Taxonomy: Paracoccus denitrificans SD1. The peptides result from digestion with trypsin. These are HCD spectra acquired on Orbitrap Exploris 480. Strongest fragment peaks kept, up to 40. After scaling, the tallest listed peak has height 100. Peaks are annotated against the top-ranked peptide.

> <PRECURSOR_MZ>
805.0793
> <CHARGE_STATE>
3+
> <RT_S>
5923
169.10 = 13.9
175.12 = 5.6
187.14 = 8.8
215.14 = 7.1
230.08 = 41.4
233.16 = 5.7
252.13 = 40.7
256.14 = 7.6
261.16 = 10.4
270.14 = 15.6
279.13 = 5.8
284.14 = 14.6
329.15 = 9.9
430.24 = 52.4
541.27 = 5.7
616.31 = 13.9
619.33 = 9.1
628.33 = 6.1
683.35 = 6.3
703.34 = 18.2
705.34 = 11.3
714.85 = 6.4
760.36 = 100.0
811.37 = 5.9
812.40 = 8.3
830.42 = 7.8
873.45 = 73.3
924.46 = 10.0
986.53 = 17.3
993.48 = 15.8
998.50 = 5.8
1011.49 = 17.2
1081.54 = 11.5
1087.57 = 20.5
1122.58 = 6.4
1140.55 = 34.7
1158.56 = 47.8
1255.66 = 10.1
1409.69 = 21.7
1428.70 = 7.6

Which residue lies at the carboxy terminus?
Lysine, K.

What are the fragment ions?
int PA = 169.10; int TL-CO = 187.14; int TL = 215.14; b2 = 230.08; int PAT-H2O = 252.13; int PW-CO = 256.14; int PAT = 270.14; int PW = 284.14; b3 = 329.15; y3 = 430.24; y4-H2O = 541.27; y5 = 616.31; y12-H2O^2 = 619.33; y12^2 = 628.33; int PFHTLS = 683.35; y6 = 703.34; b13-H2O^2 = 705.34; y7 = 760.36; b7 = 811.37; y8 = 873.45; b8 = 924.46; y9 = 986.53; b9-H2O = 993.48; b9 = 1011.49; y10 = 1087.57; b10-H2O = 1140.55; b10 = 1158.56; y12 = 1255.66; b13-H2O = 1409.69

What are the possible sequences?
  DNVPFHTLSFPATIIGSGEPWK - confident, 99%

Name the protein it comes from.
Methionine--tRNA ligase (metG, A1B3P3), residues 308 to 329.

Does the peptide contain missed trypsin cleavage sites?
It has none.

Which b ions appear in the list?
b2, b3, b7, b8, b9 and b10.

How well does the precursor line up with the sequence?
Computed m/z 805.0777, giving +1.9 ppm error.